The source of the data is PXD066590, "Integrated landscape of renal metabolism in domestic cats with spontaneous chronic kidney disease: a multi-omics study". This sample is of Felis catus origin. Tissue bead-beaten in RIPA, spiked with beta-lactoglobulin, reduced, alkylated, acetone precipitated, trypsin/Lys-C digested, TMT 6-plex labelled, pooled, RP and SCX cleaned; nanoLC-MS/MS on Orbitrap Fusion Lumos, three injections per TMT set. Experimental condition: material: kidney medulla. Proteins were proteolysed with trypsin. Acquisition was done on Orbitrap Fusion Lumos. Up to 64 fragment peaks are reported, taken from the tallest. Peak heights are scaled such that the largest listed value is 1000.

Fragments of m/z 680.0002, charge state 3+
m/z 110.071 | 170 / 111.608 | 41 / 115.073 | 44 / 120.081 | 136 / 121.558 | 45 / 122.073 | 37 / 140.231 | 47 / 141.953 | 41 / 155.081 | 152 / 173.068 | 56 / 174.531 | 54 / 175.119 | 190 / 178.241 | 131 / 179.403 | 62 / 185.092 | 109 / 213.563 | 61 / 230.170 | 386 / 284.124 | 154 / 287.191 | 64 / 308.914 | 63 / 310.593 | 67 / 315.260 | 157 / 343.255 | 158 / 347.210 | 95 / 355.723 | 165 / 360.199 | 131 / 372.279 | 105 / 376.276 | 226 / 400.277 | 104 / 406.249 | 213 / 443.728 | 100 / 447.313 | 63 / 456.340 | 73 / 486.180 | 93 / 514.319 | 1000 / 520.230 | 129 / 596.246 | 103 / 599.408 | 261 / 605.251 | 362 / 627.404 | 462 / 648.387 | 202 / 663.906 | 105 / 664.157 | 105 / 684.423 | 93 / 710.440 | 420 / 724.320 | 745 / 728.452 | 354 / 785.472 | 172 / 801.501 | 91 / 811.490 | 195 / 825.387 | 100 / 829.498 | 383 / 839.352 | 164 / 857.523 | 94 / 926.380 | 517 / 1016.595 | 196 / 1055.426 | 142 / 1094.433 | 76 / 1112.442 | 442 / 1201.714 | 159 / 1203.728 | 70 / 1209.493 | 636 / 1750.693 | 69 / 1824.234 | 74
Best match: [+229.1629]-GLNLTTPGESDGFC[+57.0215]ANR (prob. 0.99)
Monoisotopic mass: 2036.9788 Da | Mass error: -0.0 ppm | Backbone bonds with an ion: 14 of 16 | Residues whose order the peaks leave open: G12-F13, A15-N16
Annotated peaks: 514.319 b3 | 724.320 y6 | 1209.493 y11 | 926.380 y8 | 627.404 b4 | 1112.442 y10 | 710.440 b5-H2O | 230.170 cleaved tag | 829.498 b6 | 605.251 y11++ | 728.452 b5 | 599.408 a4 | 811.490 b6-H2O | 175.119 y1 | 839.352 y7 | 284.124 internal PGE | 155.081 internal PG | 1055.426 y9 | 120.081 immonium F | 360.199 y3 | 520.230 y4 | 372.279 a2 | 400.277 b2 | 596.246 y11-H2O++ | 486.180 internal PGESD | 801.501 a6 | 1094.433 y10-H2O | 287.191 b1